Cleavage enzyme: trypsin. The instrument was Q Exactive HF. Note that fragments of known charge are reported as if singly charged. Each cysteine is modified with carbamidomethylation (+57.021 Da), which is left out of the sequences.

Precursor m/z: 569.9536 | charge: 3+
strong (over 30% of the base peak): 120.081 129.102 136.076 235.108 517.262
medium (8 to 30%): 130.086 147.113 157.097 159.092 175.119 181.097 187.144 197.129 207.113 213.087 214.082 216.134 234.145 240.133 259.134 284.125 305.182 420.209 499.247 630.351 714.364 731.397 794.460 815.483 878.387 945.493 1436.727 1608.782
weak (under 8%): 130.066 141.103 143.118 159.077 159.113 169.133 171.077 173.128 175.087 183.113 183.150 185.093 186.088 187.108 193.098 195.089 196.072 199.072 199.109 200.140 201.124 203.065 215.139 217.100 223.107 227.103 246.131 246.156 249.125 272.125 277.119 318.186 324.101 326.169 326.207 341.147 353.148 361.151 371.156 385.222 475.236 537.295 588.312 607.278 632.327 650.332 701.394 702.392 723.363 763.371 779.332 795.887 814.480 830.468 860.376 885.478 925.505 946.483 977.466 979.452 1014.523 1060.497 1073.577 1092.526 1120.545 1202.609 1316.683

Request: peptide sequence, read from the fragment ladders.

The precursor ion at m/z 569.9536 carries charge 3+, so its neutral mass is 1706.839 Da.

y series from the C-terminal end, starting value H2O + H+ (19.018):
y1 147.113: +128.095 = K
y2 234.145: +87.032 = S
y3 305.182: +71.037 = A
y4 420.209: +115.027 = D
y5 517.262: +97.053 = P
y6 630.351: +113.089 = L/I
y7 731.397: +101.046 = T
y8 830.468: +99.071 = V
y9 945.493: +115.025 = D
y10 1073.577: +128.084 = K
y11 1202.609: +129.032 = E
y13 1436.727: +234.118 = a gap that fits A + Y, or F + S, or H + P (order open)
y15 1608.782: +172.055 = a gap that fits D + G (order open)
Going from the last y ion to the whole peptide (MH+): 99.06 = V

b ladder, read from the N-terminal end, beginning with a proton (1.007):
b ion 157.097: +156.090 = a gap that fits R, or G + V (order open)
b ion 272.125: +115.028 = D
b ion 763.371: +491.246 = residues not identified by this step
b ion 878.387: +115.016 = D
b ion 977.466: +99.079 = V

Between the cleavages of b 157.097 and y 1608.782, by the precursor mass: 57.03 = G

These steps get as far as VGD[gap 234.118]EKDVTLPDASK, leaving the gaps open. Each L may be isoleucine.

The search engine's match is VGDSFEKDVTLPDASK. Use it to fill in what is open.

234.118 Da is SF, whose residues add up to 234.100.
Its calculated mass is 1706.836 Da, and the precursor gives 1706.839.

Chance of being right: 0.99
Peak annotations:
- 147.113: y1 +K
- 234.145: y2 +S
- 305.182: y3 +A
- 420.209: y4 +D
- 517.262: y5 +P
- 259.134: y5^2+
- 630.351: y6 +L
- 731.397: y7 +T
- 830.468: y8 +V
- 945.493: y9 +D
- 1073.577: y10 +K
- 537.295: y10^2+
- 1202.609: y11 +E
- 1436.727: y13 +SF
- 1608.782: y15 +GD
- 157.097: b2 +VG
- 272.125: b3 +D
- 763.371: b7
- 878.387: b8 +D
- 977.466: b9 +V
- 130.086: y1-NH3
- 216.134: y2-H2O
- 499.247: y5-H2O
- 714.364: y7-NH3
- 795.887: y15-H2O^2+
- 341.147: b4-H2O
- 860.376: b8-H2O
- 1060.497: b10-H2O
- 129.102: a2
- 159.077: int(AS)
- 173.128: int(VT-CO)
- 183.113: int(VT-H2O)
- 185.093: int(PD-CO)
- 187.144: int(TL-CO)
- 197.129: int(TL-H2O)
- 201.124: int(VT)
- 203.065: int(DS)
- 207.113: int(SF-CO)
- 213.087: int(PD)
- 215.139: int(TL)
- 235.108: int(SF)
- 249.125: int(FE-CO)
- 277.119: int(FE)
- 284.125: int(PDA)
- 326.169: int(LPD)
- 371.156: int(PDAS)
- 120.081: imm(F)